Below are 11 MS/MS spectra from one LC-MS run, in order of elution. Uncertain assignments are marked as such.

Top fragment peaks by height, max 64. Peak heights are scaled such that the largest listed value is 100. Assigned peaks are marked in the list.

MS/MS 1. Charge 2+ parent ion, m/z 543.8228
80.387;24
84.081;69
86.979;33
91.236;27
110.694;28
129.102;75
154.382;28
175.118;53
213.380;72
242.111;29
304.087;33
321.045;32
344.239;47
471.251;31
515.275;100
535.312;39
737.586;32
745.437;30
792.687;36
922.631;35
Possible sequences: no peptide assigned

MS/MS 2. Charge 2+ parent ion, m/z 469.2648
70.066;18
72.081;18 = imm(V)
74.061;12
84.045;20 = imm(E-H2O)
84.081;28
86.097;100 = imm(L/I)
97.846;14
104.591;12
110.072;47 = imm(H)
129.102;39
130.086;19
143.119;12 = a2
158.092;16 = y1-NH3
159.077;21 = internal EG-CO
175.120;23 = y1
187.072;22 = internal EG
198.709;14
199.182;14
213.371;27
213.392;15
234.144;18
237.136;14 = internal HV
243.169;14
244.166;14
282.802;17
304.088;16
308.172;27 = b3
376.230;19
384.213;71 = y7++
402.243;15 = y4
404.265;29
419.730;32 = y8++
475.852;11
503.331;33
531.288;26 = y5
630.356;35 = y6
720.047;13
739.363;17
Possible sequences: {"VAHVEGGIR": "high"}
Modified residues: none
Monoisotopic mass: 936.5141 Da
Intensity explained: 55%
Cleavages seen: 6 of 8
Order not shown by the fragments: G6-I8

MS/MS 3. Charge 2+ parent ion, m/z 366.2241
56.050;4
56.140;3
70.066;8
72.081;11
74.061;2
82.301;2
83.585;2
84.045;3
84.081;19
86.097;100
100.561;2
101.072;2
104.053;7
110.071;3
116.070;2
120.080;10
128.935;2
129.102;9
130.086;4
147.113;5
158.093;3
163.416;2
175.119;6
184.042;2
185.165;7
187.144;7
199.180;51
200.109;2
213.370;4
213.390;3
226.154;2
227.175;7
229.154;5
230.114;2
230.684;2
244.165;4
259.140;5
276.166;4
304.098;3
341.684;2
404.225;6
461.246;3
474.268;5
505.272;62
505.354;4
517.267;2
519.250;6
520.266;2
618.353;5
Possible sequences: not identified

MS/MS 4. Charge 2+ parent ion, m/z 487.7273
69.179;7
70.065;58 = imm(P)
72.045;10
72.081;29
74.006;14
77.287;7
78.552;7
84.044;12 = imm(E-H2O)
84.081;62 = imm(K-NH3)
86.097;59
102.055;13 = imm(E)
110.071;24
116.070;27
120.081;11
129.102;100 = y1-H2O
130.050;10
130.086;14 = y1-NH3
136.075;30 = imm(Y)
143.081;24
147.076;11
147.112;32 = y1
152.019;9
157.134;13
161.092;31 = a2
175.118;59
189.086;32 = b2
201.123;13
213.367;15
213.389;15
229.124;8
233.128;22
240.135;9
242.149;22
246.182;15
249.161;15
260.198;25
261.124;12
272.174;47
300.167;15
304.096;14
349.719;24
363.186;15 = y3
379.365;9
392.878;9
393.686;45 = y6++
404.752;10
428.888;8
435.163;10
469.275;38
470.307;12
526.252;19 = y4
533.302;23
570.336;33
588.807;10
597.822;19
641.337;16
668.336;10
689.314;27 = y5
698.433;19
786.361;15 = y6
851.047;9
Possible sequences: {"STPYYSEK": "high"}
Modified residues: none
Monoisotopic mass: 973.4393 Da
Intensity explained: 38%
Cleavages seen: 5 of 7
Order not shown by the fragments: S1-T2, S6-E7

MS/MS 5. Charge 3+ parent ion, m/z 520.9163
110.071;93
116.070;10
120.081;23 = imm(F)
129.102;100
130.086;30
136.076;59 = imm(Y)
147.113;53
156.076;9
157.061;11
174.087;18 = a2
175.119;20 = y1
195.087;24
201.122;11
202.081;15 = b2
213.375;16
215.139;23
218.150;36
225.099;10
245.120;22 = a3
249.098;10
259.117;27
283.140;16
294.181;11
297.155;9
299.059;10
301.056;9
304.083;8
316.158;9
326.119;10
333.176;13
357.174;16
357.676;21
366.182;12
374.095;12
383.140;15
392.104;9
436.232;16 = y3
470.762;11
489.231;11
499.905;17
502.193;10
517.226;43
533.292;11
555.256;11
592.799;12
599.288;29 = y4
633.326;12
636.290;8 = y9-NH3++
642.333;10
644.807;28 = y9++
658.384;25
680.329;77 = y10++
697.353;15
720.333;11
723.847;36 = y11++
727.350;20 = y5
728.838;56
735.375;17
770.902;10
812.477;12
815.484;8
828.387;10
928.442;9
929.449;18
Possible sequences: {"NSANRYQQYNFR": "high"}
Modified residues: none
Monoisotopic mass: 1559.7229 Da
Intensity explained: 27%
Cleavages seen: 7 of 11
Order not shown by the fragments: N4-Q7, N10-F11

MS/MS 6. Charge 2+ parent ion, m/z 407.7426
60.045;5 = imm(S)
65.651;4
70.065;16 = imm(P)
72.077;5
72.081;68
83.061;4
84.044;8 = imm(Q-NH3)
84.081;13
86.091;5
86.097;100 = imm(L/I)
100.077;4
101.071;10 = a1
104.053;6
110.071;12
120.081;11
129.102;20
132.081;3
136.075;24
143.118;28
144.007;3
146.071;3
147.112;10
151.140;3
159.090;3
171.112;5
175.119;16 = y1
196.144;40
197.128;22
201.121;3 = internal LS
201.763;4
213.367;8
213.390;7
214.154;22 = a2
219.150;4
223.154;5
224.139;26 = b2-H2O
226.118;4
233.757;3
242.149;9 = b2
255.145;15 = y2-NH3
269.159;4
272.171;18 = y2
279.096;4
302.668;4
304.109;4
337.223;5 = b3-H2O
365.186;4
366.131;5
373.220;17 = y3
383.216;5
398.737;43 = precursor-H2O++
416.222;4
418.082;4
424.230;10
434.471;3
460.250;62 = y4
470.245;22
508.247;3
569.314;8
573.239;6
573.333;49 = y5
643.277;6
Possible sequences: {"QLLSTPR": "high"}
Modified residues: none
Monoisotopic mass: 813.4709 Da
Intensity explained: 50%
Cleavages seen: 5 of 6
Order not shown by the fragments: Q1-L2

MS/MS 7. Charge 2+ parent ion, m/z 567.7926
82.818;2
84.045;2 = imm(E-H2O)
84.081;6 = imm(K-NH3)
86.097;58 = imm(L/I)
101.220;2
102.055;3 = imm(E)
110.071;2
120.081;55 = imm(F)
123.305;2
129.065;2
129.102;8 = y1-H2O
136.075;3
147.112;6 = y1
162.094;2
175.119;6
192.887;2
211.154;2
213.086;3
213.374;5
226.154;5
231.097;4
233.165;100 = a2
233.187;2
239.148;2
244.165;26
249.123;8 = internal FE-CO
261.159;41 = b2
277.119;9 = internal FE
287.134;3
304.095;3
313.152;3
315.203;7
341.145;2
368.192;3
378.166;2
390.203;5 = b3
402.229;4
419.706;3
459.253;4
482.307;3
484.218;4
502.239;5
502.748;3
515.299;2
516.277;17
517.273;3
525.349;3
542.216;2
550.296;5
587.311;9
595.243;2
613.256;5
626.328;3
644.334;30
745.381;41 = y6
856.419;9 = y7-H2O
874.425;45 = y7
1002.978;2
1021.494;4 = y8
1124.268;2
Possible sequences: {"IFELNNQEK": "low"}

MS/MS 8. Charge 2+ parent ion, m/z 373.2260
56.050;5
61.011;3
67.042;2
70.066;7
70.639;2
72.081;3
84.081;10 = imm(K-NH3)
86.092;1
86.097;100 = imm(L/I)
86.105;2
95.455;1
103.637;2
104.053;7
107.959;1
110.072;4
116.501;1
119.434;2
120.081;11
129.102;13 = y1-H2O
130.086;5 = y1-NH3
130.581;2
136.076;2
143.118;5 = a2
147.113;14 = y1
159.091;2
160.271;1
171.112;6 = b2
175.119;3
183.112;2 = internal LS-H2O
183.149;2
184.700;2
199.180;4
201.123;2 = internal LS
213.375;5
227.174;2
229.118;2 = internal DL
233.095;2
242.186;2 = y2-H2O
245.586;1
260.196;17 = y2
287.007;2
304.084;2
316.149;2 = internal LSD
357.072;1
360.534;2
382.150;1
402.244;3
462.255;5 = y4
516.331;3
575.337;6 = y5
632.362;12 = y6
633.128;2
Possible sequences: {"LGLSDLK": "high"}
Modified residues: none
Monoisotopic mass: 744.4382 Da
Intensity explained: 68%
Cleavages seen: 5 of 6
Order not shown by the fragments: S4-D5

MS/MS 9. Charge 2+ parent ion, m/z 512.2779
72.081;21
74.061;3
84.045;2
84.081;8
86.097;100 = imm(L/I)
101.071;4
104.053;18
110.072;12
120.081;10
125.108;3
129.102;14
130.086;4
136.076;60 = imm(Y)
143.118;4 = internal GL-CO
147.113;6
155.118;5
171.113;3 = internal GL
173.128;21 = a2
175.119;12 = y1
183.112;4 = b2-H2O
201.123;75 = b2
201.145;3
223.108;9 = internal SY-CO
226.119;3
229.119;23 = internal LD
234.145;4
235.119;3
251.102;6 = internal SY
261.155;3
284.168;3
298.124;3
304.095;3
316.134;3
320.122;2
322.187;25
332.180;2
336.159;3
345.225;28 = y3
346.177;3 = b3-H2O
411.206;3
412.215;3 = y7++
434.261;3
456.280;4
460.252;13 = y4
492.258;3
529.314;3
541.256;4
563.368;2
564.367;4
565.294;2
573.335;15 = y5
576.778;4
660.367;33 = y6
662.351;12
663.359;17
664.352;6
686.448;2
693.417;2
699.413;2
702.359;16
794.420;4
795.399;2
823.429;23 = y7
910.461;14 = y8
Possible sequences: {"LSYSLDGLR": "very high"}
Modified residues: none
Monoisotopic mass: 1022.5397 Da
Intensity explained: 63%
Cleavages seen: 7 of 8
Order not shown by the fragments: G7-L8

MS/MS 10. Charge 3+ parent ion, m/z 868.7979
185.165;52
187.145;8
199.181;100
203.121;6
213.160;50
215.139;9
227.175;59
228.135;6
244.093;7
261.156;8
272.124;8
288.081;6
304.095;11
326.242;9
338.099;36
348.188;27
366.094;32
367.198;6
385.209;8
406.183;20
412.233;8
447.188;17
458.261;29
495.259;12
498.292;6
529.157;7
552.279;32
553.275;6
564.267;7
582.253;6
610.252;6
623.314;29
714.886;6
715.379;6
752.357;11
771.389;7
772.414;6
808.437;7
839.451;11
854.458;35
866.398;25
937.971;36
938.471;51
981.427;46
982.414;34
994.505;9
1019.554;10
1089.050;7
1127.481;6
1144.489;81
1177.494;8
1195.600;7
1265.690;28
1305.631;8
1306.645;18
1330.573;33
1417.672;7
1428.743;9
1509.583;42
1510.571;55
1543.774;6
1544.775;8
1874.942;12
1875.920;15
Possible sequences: unknown

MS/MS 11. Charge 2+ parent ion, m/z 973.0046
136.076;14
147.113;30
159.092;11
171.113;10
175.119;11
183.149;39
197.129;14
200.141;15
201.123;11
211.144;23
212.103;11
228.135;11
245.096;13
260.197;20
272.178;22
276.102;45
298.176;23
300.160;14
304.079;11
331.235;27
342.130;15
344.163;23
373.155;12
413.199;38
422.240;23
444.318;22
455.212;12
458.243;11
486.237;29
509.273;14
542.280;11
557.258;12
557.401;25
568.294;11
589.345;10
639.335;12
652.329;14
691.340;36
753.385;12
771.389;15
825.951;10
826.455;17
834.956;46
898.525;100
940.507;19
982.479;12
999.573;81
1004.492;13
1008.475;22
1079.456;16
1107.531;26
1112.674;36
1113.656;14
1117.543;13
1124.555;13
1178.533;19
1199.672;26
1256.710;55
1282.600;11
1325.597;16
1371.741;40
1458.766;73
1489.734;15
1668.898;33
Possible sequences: unassigned

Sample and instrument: The sample was prepared from Maribacter sp. MAR_2009_72. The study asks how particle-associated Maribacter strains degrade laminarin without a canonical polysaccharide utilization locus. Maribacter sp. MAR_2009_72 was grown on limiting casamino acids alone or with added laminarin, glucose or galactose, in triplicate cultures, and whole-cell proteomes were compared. Sample details: strain: MAR_2009_72 (DSM 29384); material: cells; medium: HaHa_100V with 0.3 g/L casamino acids; treatment: galactose; dose: 2 g/L; time: harvest at OD600 0.25. Proteolysis: trypsin. Measured on Q Exactive HF (HCD).